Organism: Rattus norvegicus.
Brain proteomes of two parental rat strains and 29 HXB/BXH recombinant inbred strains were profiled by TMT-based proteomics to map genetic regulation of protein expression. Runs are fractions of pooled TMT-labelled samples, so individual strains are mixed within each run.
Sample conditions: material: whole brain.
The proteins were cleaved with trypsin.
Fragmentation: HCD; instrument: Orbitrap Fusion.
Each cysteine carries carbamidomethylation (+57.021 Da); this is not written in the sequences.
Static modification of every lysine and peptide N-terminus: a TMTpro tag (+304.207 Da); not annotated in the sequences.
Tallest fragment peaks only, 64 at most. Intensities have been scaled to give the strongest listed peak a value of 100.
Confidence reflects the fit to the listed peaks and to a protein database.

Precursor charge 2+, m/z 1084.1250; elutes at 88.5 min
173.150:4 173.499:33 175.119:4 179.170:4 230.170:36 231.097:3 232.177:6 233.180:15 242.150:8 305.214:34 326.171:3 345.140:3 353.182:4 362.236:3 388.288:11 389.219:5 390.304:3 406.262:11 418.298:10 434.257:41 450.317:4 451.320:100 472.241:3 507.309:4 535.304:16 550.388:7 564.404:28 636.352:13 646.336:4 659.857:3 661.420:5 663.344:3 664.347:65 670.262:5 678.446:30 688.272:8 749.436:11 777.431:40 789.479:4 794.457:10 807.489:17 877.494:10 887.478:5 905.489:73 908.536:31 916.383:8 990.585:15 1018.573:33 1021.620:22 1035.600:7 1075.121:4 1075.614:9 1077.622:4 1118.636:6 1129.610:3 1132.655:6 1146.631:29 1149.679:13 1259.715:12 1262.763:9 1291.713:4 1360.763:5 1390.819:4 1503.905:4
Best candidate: ETELQLQLTENLK [99%]
Elemental formula: C83[13C]14H165N19[15N]4O31 | Organism: Rattus norvegicus | Neutral mass: 2166.235 Da | Order not shown by the fragments: none
Annotated peaks: 231.097: int TE, 242.150: int LQ, 305.214: cleaved tag, 345.140: int TEN, 406.262: a1, 434.257: b1, 451.320: y1, 472.241: int TELQ, 507.309: a2, 535.304: b2, 564.404: y2, 636.352: a3, 646.336: b3-H2O, 661.420: y3-NH3, 664.347: b3, 678.446: y3, 749.436: a4, 777.431: b4, 789.479: y4-H2O, 807.489: y4, 877.494: a5, 887.478: b5-H2O, 905.489: b5, 908.536: y5, 990.585: a6, 1018.573: b6, 1021.620: y6, 1075.121: p-H2O^2, 1075.614: p-NH3^2, 1118.636: a7, 1129.610: b7-NH3, 1132.655: y7-NH3, 1146.631: b7, 1149.679: y7, 1259.715: b8, 1262.763: y8, 1360.763: b9, 1390.819: y9, 1503.905: y10